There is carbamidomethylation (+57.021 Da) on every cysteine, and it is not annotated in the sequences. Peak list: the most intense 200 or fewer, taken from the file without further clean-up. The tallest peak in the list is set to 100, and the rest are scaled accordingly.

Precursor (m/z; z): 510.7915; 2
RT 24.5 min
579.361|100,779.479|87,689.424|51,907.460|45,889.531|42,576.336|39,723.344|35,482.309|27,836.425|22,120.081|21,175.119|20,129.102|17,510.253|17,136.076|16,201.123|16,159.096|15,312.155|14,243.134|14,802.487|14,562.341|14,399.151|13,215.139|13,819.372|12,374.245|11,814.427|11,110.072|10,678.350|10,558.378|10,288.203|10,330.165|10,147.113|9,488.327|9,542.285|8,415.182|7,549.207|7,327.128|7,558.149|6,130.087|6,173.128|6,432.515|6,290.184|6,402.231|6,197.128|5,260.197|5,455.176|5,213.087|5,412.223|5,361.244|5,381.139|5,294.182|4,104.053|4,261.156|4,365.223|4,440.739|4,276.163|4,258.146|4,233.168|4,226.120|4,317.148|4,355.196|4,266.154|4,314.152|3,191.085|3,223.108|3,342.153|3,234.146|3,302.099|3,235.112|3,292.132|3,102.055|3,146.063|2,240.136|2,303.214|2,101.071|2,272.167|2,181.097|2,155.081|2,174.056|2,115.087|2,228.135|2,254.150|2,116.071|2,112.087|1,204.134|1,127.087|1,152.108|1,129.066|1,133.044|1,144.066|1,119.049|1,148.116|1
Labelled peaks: 689.42 y(6) | 889.53 y(8) | 576.34 y(5) | 129.10 y(1)-H2O | 147.11 y(1) | 130.09 y(1)-NH3 | 260.20 y(2) | 361.24 y(3) | 104.05 Imm-M | 314.15 b(3)-H2O | 191.09 a(2) | 148.12 y(1) isotope
Proposed sequence: MSIITNTLK
P(correct): 0.99
Runners-up: none in contention
Theoretical neutral mass: 1019.5685 Da
Error: -0.1 ppm
Matched intensity: 19%
Neutral mass: 1019.568 Da
Probably mixed in: IESLPPPLR [z=2] - 175.12 y(1) | 243.13 b(2) | 288.20 y(2) | 330.17 b(3) | 482.31 y(4) | 579.36 y(5) | 779.48 y(7)

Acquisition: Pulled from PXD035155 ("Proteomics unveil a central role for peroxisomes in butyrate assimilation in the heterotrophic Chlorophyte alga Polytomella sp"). Organism: Polytomella sp. SAG 198.80. The study asks which metabolic pathways let the non-photosynthetic green alga Polytomella sp. assimilate butyrate, a volatile fatty acid found in dark fermentation effluents. Cells were grown on acetate or butyrate at 1 gC/L, sampled in exponential phase and compared by label-free quantitative proteomics, with three biological replicates per carbon source. Experimental condition: strain: SAG 198.80; material: cells; medium: HBP medium with butyrate (1 gC/L); time: exponential growth phase. Proteolytic enzyme: trypsin. Acquisition instrument: Q Exactive HF.